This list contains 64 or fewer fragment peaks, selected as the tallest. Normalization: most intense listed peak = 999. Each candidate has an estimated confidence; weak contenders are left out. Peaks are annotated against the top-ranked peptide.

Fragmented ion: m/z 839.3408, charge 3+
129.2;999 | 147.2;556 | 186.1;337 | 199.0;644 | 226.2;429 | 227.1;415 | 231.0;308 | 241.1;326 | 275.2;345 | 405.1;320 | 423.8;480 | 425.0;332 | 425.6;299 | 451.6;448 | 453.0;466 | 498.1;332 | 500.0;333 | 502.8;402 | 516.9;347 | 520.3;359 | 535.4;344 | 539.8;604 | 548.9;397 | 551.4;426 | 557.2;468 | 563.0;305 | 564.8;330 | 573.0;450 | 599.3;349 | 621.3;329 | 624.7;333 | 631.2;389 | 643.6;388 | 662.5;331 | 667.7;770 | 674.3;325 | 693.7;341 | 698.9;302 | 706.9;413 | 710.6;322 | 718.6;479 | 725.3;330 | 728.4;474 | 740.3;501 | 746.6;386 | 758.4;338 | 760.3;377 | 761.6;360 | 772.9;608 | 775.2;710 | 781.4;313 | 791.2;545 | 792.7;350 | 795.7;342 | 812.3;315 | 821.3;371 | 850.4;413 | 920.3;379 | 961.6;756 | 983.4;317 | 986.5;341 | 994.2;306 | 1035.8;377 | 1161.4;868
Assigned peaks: no assignments
Top candidate: none found

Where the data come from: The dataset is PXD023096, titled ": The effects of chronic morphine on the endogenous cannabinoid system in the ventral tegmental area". In terms of species, the sample is from Rattus norvegicus. Sample details: strain: Sprague Dawley; material: ventral tegmental area tissue; extract: RIPA lysate, SDS-PAGE in-gel trypsin digest. Spectra were acquired on Orbitrap Fusion Lumos. Fragment m/z values are accurate only to about 0.5.